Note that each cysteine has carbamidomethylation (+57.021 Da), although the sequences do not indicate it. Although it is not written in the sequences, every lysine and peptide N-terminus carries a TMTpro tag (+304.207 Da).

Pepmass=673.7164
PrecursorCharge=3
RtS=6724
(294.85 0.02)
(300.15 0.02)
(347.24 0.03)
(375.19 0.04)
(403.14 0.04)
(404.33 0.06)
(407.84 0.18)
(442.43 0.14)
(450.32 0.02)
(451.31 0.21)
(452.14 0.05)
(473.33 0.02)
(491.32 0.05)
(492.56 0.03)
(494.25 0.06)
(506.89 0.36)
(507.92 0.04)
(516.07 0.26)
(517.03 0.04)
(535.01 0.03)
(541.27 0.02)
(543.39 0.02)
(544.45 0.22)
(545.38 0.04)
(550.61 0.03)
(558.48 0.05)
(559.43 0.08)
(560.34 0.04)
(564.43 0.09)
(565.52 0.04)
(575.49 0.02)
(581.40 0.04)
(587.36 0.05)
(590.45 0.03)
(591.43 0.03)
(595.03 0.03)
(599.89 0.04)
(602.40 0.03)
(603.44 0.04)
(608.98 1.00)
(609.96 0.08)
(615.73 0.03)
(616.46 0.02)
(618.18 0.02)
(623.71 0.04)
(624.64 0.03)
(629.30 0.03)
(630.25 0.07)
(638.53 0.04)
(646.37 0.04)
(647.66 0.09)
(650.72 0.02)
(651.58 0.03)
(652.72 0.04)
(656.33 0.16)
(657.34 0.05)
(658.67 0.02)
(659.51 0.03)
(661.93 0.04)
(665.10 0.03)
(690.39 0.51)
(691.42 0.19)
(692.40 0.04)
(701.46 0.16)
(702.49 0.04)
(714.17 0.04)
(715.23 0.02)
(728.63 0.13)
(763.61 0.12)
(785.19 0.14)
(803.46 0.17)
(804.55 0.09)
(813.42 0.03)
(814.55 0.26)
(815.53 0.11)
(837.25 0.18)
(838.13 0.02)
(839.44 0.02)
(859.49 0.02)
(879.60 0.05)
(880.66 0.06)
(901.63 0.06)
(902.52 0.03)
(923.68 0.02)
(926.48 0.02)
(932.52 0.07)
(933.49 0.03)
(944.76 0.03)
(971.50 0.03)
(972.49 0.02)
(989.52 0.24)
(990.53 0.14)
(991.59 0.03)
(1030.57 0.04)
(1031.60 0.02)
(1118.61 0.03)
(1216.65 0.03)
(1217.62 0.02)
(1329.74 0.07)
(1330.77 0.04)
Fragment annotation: 347.24 = y3, 494.25 = y4, 690.39 = y6, 803.46 = y7, 932.52 = y8, 989.52 = y9, 1118.61 = y10, 404.33 = b1, 491.32 = b2, 701.46 = b4, 814.55 = b5, 407.84 = b5^2+, 901.63 = b6, 451.31 = b6^2+, 1030.57 = b7, 516.07 = b7^2+, 544.45 = b8^2+, 1216.65 = b9, 608.98 = b9^2+, 1329.74 = b10, 763.61 = b12^2+, 837.25 = b13^2+, 473.33 = b2-18, 656.33 = b10-18^2+, 691.42 = y6 13C, 702.49 = b4 13C, 804.55 = y7 13C, 815.53 = b5 13C, 902.52 = b6 13C, 933.49 = y8 13C, 990.53 = y9 13C, 1031.60 = b7 13C, 1217.62 = b9 13C, 1330.77 = b10 13C
First choice: VSPLLSEGELPVFSQL, 0.99
Theoretical neutral mass: 2018.1260 Da; Matched intensity: 62%; Backbone bonds with an ion: 11 of 15; Protein match: Isoform 2 of Zinc finger protein 414 (ZNF414, Q96IQ9-2); Position in protein: 375-390; Measured neutral mass: 2018.127 Da; Order not shown by the fragments: P3-L4, P11-V12, S14-L16

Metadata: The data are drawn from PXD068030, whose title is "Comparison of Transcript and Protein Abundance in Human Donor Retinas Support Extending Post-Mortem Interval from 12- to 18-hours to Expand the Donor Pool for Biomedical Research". The sample material stems from Homo sapiens. Experimental condition: material: retina (macular punch inferior to fovea); mixed in multiplex: post-mortem interval 12 h and 18 h, 7 donors; fraction: high pH fraction 27% acetonitrile. Protease used: trypsin. Acquisition details: instrument Orbitrap Eclipse, fragmentation CID. Fragments were measured at unit resolution, so match them within 0.5 m/z.